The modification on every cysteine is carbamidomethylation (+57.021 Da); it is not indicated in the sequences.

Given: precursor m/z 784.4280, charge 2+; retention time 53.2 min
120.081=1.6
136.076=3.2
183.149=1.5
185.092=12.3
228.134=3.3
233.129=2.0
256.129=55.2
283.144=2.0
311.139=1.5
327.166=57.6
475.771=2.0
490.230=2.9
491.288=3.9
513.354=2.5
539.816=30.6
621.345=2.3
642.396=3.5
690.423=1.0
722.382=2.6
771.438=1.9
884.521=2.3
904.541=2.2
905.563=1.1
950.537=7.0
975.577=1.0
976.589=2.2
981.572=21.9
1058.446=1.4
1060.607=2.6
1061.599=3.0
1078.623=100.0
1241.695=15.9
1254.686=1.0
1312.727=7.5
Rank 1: [Acetyl]-AAAAYPPLEERPLK
Reliability: firm
Chemical formula: C72H114N18O21 | Precursor error: +0.5 ppm | Intensity explained: 92% | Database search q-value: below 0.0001 | Protein: Phosphomannomutase (SMACR_00611, A0A8S8ZKK7) | Species: Sordaria macrospora | Order not fixed by the main ion series: A1-A2, R11-K14
Labelled peaks:
120.081=1.6 [?]
136.076=3.2 [immonium Y]
183.149=1.5 [?]
185.092=12.3 [b2]
228.134=3.3 [a3]
233.129=2.0 [?]
256.129=55.2 [b3]
283.144=2.0 [?]
311.139=1.5 [?]
327.166=57.6 [b4]
475.771=2.0 [?]
490.230=2.9 [b5]
491.288=3.9 [y8^2+]
513.354=2.5 [y4]
539.816=30.6 [y9^2+]
621.345=2.3 [y10^2+]
642.396=3.5 [y5]
690.423=1.0 [?]
722.382=2.6 [internal PPLEER]
771.438=1.9 [y6]
884.521=2.3 [y7]
904.541=2.2 [?]
905.563=1.1 [?]
950.537=7.0 [?]
975.577=1.0 [?]
976.589=2.2 [?]
981.572=21.9 [y8]
1058.446=1.4 [?]
1060.607=2.6 [y9-H2O]
1061.599=3.0 [y9-NH3]
1078.623=100.0 [y9]
1241.695=15.9 [y10]
1254.686=1.0 [?]
1312.727=7.5 [y11]

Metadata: The sample derives from Sordaria macrospora. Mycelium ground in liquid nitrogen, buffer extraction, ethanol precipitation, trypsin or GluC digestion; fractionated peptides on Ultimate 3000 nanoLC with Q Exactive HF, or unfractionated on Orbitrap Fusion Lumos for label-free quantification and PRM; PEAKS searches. Sample conditions: strain: R19027 (wild type); genotype: wild type; genome: PRJNA391581; material: mycelium; time: 7 days; medium: BMM liquid medium; method: trypsin digestion, pH 8. Protease used: trypsin.